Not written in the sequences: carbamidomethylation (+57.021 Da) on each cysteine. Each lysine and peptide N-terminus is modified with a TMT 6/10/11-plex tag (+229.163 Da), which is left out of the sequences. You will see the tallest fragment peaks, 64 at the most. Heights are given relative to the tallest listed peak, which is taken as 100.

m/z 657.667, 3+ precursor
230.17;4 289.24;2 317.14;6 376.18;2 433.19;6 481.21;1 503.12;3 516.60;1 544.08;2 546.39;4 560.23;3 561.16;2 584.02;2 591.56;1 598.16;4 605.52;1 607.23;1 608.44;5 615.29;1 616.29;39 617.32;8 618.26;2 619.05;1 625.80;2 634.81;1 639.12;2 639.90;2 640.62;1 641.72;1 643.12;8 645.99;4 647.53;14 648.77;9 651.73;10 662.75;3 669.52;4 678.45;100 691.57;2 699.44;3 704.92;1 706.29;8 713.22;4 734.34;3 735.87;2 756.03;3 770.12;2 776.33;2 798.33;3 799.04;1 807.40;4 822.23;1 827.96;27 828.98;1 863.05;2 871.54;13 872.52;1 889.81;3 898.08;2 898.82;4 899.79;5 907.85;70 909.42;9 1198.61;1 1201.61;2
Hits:
#1 SPSDSGYSYETIGK plus a sodium ion in place of a proton (+21.982 Da), site not determined - 90%
Protein: Microtubule-associated protein 1B (MAP1B, P46821)
Location: 1915-1928
Labelled peaks: {"y1": 376.18, "y2": 433.19, "y3": 546.39, "y4": 647.53, "y10++": 678.45, "y13++": 827.96, "b1": 317.14, "b4": 616.29, "b10++": 662.75, "b11++": 713.22, "y9-H2O++": 625.80, "p-H2O+++": 651.73, "b4 isotope": 617.32}

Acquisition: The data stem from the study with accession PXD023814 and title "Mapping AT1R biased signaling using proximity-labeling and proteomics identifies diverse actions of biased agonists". The sample material stems from Homo sapiens. Recorded for this sample: material: cells (streptavidin-enriched proximity-labeled proteins); genotype: doxycycline-inducible AT1R-APEX overexpression; extract: biotin-streptavidin enrichment; method: TMT multiplexed labeling, Orbitrap. The proteins underwent trypsin digestion. Fragmentation mode: CID. MS2 resolution: low (0.5 m/z tolerance).